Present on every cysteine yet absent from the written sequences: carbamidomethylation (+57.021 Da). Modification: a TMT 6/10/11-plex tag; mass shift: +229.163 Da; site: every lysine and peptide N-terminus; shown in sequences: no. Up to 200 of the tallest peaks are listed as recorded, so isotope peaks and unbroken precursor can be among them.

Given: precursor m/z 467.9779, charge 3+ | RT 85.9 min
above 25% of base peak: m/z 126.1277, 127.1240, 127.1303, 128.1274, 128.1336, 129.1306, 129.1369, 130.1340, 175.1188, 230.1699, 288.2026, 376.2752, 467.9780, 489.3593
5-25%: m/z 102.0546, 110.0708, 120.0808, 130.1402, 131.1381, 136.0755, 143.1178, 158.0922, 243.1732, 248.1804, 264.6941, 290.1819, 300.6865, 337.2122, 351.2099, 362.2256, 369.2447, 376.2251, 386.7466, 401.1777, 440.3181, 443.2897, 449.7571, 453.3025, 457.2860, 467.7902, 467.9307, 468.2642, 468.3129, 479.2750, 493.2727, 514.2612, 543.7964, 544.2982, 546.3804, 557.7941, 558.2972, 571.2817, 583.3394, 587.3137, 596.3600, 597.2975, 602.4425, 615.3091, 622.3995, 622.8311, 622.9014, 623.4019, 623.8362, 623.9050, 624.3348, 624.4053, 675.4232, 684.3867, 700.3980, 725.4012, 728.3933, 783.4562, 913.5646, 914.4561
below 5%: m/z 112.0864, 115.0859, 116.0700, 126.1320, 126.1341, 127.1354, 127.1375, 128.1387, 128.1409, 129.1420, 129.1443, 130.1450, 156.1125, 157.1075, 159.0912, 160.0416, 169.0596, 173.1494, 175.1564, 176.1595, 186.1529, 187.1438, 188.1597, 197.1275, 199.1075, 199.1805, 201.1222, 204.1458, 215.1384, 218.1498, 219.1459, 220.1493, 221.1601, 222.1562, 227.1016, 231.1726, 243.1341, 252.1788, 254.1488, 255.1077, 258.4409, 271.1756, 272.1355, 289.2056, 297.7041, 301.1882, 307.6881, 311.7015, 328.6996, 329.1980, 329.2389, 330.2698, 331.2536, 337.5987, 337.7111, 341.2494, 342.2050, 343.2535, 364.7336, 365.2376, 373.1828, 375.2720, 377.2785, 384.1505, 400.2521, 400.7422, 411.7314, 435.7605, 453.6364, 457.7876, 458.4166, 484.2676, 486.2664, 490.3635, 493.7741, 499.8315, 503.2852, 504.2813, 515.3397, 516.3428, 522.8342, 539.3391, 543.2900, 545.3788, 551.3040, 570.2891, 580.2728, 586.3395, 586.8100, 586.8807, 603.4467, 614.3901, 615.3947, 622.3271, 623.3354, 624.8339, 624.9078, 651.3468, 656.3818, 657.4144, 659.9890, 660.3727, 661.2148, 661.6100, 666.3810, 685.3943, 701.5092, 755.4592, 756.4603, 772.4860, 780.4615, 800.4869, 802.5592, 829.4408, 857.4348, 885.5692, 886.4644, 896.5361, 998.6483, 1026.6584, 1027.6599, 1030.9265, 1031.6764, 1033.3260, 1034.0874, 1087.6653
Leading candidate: VRDTVLLK
Probability correct: 99%
Mods: only the fixed ones
Molecular formula: C58[13C]8H118N14[15N]2O16
Monoisotopic mass: 1400.9121 Da
Mass error: -0.1 ppm
Explained intensity: 55%
Bonds covered: 7 of 7
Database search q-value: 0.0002
Species: Mus musculus
Measured neutral mass: 1400.912 Da
Order taken from the database: none
Peak annotations:
| m/z | ion |
|---|---|
| 376.28 | y1+ |
| 489.36 | y2+ |
| 602.44 | y3+ |
| 701.51 | y4+ |
| 802.56 | y5+ |
| 329.24 | b1+ |
| 243.17 | b2++ |
| 300.69 | b3++ |
| 351.21 | b4++ |
| 800.49 | b5+ |
| 400.74 | b5++ |
| 913.56 | b6+ |
| 457.29 | b6++ |
| 583.34 | b3-NH3+ |
| 684.39 | b4-NH3+ |
| 342.21 | b4-H2O++ |
| 783.46 | b5-NH3+ |
| 896.54 | b6-NH3+ |
| 772.49 | a5+ |
| 885.57 | a6+ |
| 467.98 | prec+++ |
| 373.18 | internal-RDT |
| 112.09 | Imm-R-NH3 |
| 230.17 | intact tag |
| 126.13 | tag reporter |
| 126.13 | tag reporter |
| 126.13 | tag reporter |
| 127.12 | tag reporter |
| 127.13 | tag reporter |
| 127.14 | tag reporter |
| 127.14 | tag reporter |
| 128.13 | tag reporter |
| 128.13 | tag reporter |
| 128.14 | tag reporter |
| 128.14 | tag reporter |
| 129.13 | tag reporter |
| 129.14 | tag reporter |
| 129.14 | tag reporter |
| 129.14 | tag reporter |
| 130.13 | tag reporter |
| 130.14 | tag reporter |
| 130.15 | tag reporter |
| 131.14 | tag reporter |
| 231.17 | intact tag isotope |
| 301.19 | b3++ isotope |
| 377.28 | y1+ isotope |
| 457.79 | b6++ isotope |
| 468.31 | prec+++ isotope |
| 490.36 | y2+ isotope |
| 603.45 | y3+ isotope |
| 685.39 | b4-NH3+ isotope |

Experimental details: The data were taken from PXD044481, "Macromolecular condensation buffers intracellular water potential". The biological source of the sample is Mus musculus. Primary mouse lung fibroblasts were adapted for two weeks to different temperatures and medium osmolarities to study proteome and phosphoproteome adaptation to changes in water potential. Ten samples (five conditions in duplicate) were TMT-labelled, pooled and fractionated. Lysis in urea, Lys-C/trypsin digestion, TMT10plex labelling, pooled, basic pH reverse-phase fractionation into 18 fractions, nanoLC-MS/MS on Q Exactive Plus, data-dependent acquisition. Conditions of this sample: material: primary lung fibroblasts; tmt channels: control, hypoosmotic, hyperosmotic, low temperature, high temperature (duplicates) mixed in one run. Cleavage enzyme: trypsin. Fragmented using HCD.